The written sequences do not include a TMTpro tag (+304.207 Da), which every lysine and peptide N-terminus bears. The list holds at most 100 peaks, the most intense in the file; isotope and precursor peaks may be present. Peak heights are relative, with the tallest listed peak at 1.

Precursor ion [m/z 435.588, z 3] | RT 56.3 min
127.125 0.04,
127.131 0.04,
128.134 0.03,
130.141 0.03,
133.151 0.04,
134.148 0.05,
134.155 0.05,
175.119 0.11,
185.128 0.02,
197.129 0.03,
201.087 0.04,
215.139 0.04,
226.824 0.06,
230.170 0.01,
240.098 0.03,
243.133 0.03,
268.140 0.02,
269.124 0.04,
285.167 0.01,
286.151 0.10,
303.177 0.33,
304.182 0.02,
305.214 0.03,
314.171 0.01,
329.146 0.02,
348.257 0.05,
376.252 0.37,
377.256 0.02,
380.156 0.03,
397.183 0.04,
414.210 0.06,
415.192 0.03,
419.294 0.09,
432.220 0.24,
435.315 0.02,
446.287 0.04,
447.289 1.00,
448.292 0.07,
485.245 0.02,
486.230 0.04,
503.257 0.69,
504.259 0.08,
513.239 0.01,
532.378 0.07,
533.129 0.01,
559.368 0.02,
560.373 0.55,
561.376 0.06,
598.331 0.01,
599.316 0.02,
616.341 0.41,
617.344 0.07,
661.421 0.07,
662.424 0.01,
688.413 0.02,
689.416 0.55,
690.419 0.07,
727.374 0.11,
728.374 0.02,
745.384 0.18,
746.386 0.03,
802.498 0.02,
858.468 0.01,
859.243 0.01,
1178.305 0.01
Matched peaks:
| m/z | ion |
|---|---|
| 175.119 | y1 +R |
| 303.177 | y2 +Q |
| 432.220 | y3 +E |
| 503.257 | y4 +A |
| 616.341 | y5 +L |
| 745.384 | y6 +E |
| 858.468 | y7 +L |
| 376.252 | b1 +A |
| 447.289 | b2 +A |
| 560.373 | b3 +L |
| 689.416 | b4 +E |
| 802.498 | b5 +L |
| 285.167 | y2-H2O |
| 286.151 | y2-NH3 |
| 414.210 | y3-H2O |
| 415.192 | y3-NH3 |
| 485.245 | y4-H2O |
| 486.230 | y4-NH3 |
| 598.331 | y5-H2O |
| 599.316 | y5-NH3 |
| 727.374 | y6-H2O |
| 348.257 | a1 |
| 419.294 | a2 |
| 532.378 | a3 |
| 661.421 | a4 |
| 185.128 | AL internal |
| 201.087 | AE internal |
| 215.139 | LE-CO internal |
| 243.133 | LE internal |
| 314.171 | ALE internal |
| 329.146 | AEQ internal |
| 305.214 | cleaved tag |
| 127.125 | reporter |
| 127.131 | reporter |
| 128.134 | reporter |
| 130.141 | reporter |
| 133.151 | reporter |
| 134.148 | reporter |
| 134.155 | reporter |
| 304.182 | y2 iso1 |
| 377.256 | b1 iso1 |
| 448.292 | b2 iso1 |
| 504.259 | y4 iso1 |
| 561.376 | b3 iso1 |
| 617.344 | y5 iso1 |
| 662.424 | a4 iso1 |
| 690.419 | b4 iso1 |
| 728.374 | y6-H2O iso1 |
| 746.386 | y6 iso1 |
Best candidate: AALELAEQR [firm, 99%]
Monoisotopic mass: 1303.7421 Da
Bond coverage: 8 of 8
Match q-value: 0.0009
Observed mass: 1303.742 Da
Order not fixed by the main ion series: none

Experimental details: Cleaved with trypsin. Spectra were acquired on Orbitrap Fusion Lumos.